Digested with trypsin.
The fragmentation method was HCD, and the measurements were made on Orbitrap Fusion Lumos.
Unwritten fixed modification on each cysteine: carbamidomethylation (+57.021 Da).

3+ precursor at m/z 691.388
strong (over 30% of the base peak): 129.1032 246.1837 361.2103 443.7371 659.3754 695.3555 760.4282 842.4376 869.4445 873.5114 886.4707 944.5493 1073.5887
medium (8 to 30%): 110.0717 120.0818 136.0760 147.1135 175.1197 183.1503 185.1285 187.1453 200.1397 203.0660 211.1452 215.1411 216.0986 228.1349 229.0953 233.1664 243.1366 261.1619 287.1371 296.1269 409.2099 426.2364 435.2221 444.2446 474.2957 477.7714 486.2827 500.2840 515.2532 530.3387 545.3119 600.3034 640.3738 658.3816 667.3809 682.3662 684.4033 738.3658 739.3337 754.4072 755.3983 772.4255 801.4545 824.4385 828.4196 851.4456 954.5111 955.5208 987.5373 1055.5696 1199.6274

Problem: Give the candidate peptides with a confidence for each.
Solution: SDKLTLNNIEALTNAIDVK
Match probability: 0.99

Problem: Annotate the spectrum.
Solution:
129.10	y1-H2O
147.11	y1
185.13	int. AL
187.15	int. LT-CO
200.14	int. LN-CO
203.07	b2
215.14	int. LT
216.10	int. TN
228.13	int. LN
229.10	int. NN
243.14	int. IE
246.18	y2
287.14	int. TNA
361.21	y3
426.24	b4-H2O
435.22	b8-NH3^2+
443.74	b8^2+
444.24	b4
474.30	y4
500.28	b9^2+
640.37	b6-H2O
658.38	b6
659.38	y6
754.41	b7-H2O
755.40	b7-NH3
760.43	y7
772.43	b7
869.44	b8-NH3
873.51	y8
886.47	b8
944.55	y9
954.51	b18-H2O^2+
1055.57	y10-H2O
1073.59	y10
1199.63	b11

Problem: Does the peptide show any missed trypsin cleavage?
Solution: Total missed: 1 (after K3).

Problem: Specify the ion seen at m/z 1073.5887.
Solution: m/z 1073.5887 is identified as y10, representing the last 10 residues (EALTNAIDVK), charge 1+.

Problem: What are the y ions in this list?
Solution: y1, y2, y3, y4, y6, y7, y8, y9 and y10.